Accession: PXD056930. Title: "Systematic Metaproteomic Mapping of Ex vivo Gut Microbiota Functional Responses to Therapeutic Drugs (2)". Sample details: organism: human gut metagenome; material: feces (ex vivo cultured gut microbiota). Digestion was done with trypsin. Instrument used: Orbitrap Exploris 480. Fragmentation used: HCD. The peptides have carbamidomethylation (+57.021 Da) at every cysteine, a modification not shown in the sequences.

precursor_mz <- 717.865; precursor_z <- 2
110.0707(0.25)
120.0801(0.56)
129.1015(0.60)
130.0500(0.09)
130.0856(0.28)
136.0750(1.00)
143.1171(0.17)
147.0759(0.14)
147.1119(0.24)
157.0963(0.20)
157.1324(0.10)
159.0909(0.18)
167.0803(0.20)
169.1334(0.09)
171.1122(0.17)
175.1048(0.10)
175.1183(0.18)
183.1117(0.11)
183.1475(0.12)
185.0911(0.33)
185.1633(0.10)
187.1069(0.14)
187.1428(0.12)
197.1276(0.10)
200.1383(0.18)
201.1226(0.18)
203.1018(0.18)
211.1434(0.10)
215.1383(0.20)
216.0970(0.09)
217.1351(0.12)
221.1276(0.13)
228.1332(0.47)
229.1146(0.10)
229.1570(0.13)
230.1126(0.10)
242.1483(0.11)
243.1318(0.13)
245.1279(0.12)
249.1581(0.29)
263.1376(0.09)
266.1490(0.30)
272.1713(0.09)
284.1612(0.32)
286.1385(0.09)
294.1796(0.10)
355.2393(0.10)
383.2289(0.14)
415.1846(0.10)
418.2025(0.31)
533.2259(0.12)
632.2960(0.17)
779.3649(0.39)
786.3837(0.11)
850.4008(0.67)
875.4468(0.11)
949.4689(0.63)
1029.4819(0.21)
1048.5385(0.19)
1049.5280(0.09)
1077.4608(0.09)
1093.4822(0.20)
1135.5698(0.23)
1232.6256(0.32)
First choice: TTPSVVAFVDGGER - 99%
PTMs: none; Calculated monoisotopic mass: 1433.7151 Da; Bonds covered: 10 of 13; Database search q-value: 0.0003; Neutral mass: 1433.715 Da
Fragment matches:
120.0801: immonium F
175.1048: a2+
175.1183: y1+
185.0911: b2-H2O+
203.1018: b2+
266.1490: internal-PSV-H2O
284.1612: internal-PSV
286.1385: internal-TPS
383.2289: internal-PSVV
418.2025: y4+
533.2259: y5+
632.2960: y6+
779.3649: y7+
850.4008: y8+
949.4689: y9+
1048.5385: y10+
1135.5698: y11+
1232.6256: y12+